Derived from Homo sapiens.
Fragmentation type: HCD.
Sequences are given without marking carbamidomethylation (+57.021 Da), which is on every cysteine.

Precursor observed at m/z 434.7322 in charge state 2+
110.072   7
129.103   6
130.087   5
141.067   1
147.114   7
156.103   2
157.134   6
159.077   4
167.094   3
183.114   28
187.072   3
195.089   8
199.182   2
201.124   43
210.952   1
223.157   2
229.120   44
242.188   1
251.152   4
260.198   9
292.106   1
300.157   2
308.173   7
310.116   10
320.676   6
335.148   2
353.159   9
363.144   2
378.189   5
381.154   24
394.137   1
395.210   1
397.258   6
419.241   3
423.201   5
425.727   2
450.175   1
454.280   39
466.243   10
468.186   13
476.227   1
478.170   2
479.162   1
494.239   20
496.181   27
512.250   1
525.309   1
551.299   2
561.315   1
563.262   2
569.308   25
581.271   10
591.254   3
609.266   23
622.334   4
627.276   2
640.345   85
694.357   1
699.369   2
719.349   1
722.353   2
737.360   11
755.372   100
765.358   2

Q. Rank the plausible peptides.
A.
#1 LDADGHIK, probability 99%

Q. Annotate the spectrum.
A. 110.072: H immonium, 129.103: y1-H2O+, 130.087: y1-NH3+, 147.114: y1+, 159.077: internal-DA-CO, 167.094: internal-GH-CO, 187.072: internal-DA, 195.089: internal-GH, 201.124: a2+, 223.157: internal-HI-CO, 229.120: b2+, 242.188: y2-H2O+, 251.152: internal-HI, 260.198: y2+, 300.157: b3+, 308.173: internal-GHI, 310.116: internal-DGH, 320.676: y6++, 378.189: y7++, 381.154: internal-ADGH, 397.258: y3+, 423.201: internal-DGHI, 425.727: p-H2O++, 454.280: y4+, 551.299: y5-H2O+, 569.308: y5+, 581.271: a6+, 591.254: b6-H2O+, 609.266: b6+, 622.334: y6-H2O+, 640.345: y6+, 694.357: a7+, 722.353: b7+, 737.360: y7-H2O+, 755.372: y7+

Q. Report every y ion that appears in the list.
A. y1, y2, y3, y4, y5, y6 and y7.